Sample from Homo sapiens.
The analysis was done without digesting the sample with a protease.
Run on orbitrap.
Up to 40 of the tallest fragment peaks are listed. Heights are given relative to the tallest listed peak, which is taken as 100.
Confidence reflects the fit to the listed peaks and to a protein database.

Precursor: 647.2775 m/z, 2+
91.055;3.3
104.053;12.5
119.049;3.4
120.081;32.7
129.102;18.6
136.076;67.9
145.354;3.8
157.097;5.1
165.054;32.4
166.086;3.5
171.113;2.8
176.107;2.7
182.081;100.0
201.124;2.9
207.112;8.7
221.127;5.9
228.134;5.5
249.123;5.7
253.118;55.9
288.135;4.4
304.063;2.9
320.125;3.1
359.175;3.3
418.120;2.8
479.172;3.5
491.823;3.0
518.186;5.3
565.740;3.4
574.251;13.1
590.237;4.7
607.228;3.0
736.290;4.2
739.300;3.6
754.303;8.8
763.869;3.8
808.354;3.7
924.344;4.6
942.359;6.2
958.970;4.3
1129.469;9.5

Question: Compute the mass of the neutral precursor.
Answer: Neutral mass: 1292.540 Da; formula: (m/z − 1.00728) × 2.

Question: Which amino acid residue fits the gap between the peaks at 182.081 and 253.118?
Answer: The gap comes to 71.037. The residue that fits is alanine (A), residue mass 71.037.

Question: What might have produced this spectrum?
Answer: FTDDGFAMGVAY, 99%

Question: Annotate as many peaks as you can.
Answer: 104.053 = immonium M, 120.081 = immonium F, 129.102 = int. GV-CO, 136.076 = immonium Y, 157.097 = int. GV, 171.113 = int. VA, 182.081 = y1, 221.127 = a2, 228.134 = int. GVA, 249.123 = b2, 253.118 = y2, 288.135 = int. MGV, 320.125 = int. DGF, 359.175 = int. AMGV, 479.172 = b4, 518.186 = b5-H2O, 736.290 = b7-H2O, 754.303 = b7, 924.344 = b9-H2O, 942.359 = b9

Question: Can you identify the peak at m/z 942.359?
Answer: The ion b9 gives the peak at m/z 942.359; it corresponds to the first 9 residues (FTDDGFAMG), charge 1+.